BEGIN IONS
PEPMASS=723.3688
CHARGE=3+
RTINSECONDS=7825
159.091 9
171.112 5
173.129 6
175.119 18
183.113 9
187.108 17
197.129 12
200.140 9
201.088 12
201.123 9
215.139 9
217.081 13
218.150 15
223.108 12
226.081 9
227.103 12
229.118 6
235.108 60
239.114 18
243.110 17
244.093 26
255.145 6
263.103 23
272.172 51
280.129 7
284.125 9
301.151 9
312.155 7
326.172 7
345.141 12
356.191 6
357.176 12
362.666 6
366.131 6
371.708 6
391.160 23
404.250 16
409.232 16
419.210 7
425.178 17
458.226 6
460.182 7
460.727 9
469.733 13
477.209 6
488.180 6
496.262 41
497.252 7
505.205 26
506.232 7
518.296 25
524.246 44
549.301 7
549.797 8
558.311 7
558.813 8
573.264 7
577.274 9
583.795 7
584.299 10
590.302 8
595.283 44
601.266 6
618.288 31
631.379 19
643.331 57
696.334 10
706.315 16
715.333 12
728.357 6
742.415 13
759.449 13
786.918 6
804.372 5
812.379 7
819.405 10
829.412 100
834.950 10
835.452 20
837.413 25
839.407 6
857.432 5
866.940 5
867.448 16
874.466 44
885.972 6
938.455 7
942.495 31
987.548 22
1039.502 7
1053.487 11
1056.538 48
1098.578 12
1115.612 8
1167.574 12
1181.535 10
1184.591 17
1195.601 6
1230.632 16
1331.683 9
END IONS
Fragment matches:
200.140: y2-H2O
201.123: y2-NH3
218.150: y2
239.114: b2
345.141: internal TDQ
356.191: internal QLN
357.176: internal DQL
362.666: b7++
371.708: y6-NH3++
404.250: y3
419.210: b8++
425.178: b4
458.226: internal LTDQ
460.727: b9-H2O++
469.733: b9++
506.232: b5-H2O
518.296: y4
524.246: b5
549.301: y9-H2O++
549.797: y9-NH3++
558.311: y9++
558.813: y9++ isotope
577.274: b6-H2O
595.283: b6
631.379: y5
696.334: b13-H2O++
706.315: b7-H2O
742.415: y6-NH3
819.405: b8-H2O
837.413: b8
857.432: y7-NH3
874.466: y7
938.455: b9
987.548: y8
1053.487: b10
1098.578: y9-NH3
1115.612: y9
1181.535: b11
1230.632: y10
1331.683: y11
Match: HTDAVAELTDQLDQLNK(cm)AK
Conf.: 75%
Not ruled out: none of these, probability 25%
Precursor neutral mass: 2167.085 Da

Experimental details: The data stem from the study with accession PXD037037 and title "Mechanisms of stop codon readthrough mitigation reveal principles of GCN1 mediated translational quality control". The study covers Caenorhabditis elegans and Homo sapiens. Digestion of the proteins employed trypsin. MS instrument: Q Exactive HF | fragmentation: HCD.